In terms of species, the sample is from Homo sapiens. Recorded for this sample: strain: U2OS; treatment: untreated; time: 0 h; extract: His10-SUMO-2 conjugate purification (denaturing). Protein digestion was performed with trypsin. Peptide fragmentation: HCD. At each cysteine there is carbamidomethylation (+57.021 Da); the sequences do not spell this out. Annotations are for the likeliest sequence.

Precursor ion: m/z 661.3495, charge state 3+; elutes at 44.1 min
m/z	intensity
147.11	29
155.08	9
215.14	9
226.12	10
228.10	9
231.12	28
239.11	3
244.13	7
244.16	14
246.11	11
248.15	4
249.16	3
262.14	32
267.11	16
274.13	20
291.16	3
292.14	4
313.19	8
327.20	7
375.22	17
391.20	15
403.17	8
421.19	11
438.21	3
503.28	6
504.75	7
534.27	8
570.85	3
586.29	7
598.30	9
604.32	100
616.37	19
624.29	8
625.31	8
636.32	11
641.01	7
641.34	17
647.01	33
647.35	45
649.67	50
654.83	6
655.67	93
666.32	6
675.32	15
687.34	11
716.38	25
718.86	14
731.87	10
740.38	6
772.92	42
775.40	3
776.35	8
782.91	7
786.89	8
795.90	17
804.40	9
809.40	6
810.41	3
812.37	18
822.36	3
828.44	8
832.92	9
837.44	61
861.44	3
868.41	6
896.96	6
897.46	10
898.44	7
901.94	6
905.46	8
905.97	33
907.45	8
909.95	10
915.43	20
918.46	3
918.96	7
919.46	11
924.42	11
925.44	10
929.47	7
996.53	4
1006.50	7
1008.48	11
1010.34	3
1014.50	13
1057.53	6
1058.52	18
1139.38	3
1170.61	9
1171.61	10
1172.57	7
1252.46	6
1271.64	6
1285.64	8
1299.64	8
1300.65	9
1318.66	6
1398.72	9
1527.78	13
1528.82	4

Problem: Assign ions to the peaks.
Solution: y1 +K (147.11); y2 +D (262.14); y3 +L (375.22); y4 +Q (503.28); y5 +L (616.37); y11 (1318.66); y12²⁺ +L (716.38); y13²⁺ +L (772.92); y14²⁺ +E (837.44); y15²⁺ +H (905.97); y15³⁺ (604.32); b3 +[Carbamyl]-KHE (438.21); b12²⁺ (740.38); b13²⁺ +Q (804.40); b15²⁺ +LD (918.46); y2-H2O (244.13); y11-H2O (1300.65); y14-H2O²⁺ (828.44); y15-H2O²⁺ (896.96); y15-NH3²⁺ (897.46); b2-H2O (291.16); b2-NH3 (292.14); b3-NH3 (421.19); b4-NH3 (534.27); b5-NH3 (647.35); b11-NH3²⁺ (675.32); b12-NH3²⁺ (731.87); b13-NH3²⁺ (795.90); b15-NH3²⁺ (909.95); precursor-NH3³⁺ (655.67); int HE-CO (239.11); int HE (267.11); b15²⁺ iso1 (918.96); b15²⁺ iso2 (919.46)

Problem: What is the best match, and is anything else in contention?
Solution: [Carbamyl]-KHELLNSTREDLQLDK
Confidence: 0.99